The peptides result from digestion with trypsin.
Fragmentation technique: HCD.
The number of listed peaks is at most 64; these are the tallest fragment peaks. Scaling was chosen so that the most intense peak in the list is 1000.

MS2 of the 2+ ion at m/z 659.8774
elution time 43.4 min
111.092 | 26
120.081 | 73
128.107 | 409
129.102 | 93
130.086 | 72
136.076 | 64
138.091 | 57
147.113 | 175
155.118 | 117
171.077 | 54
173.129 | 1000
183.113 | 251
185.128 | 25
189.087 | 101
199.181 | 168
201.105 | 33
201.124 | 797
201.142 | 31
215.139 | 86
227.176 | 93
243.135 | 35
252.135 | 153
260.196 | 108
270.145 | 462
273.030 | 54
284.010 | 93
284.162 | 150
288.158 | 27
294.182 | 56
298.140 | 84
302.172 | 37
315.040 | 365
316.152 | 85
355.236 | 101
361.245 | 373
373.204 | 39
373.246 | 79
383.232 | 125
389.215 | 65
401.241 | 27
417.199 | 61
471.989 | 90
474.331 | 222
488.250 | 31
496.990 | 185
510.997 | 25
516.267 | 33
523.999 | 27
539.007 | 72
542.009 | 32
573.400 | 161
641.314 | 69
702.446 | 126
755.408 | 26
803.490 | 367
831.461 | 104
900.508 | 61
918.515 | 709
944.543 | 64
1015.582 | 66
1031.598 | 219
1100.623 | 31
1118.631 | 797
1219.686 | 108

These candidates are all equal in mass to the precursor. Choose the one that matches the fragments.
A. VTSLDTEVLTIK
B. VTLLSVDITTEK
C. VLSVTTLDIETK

It's A: VTSLDTEVLTIK. b and y ions matched to peaks: 15 for A, 4 for B and 2 for C.

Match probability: 99%
Assignments: [(129.102, "y1-H2O"), (130.086, "y1-NH3"), (147.113, "y1"), (171.077, "internal TS-H2O"), (173.129, "a2"), (183.113, "b2-H2O"), (189.087, "internal TS"), (201.124, "b2"), (215.139, "internal LT"), (260.196, "y2"), (270.145, "b3-H2O"), (284.162, "internal TSL-H2O"), (288.158, "b3"), (298.140, "internal SLD-H2O"), (302.172, "internal TSL"), (316.152, "internal SLD"), (361.245, "y3"), (373.246, "a4"), (383.232, "b4-H2O"), (401.241, "b4"), (417.199, "internal TSLD"), (474.331, "y4"), (516.267, "b5"), (573.400, "y5"), (702.446, "y6"), (803.490, "y7"), (900.508, "y8-H2O"), (918.515, "y8"), (1031.598, "y9"), (1100.623, "y10-H2O"), (1118.631, "y10"), (1219.686, "y11")]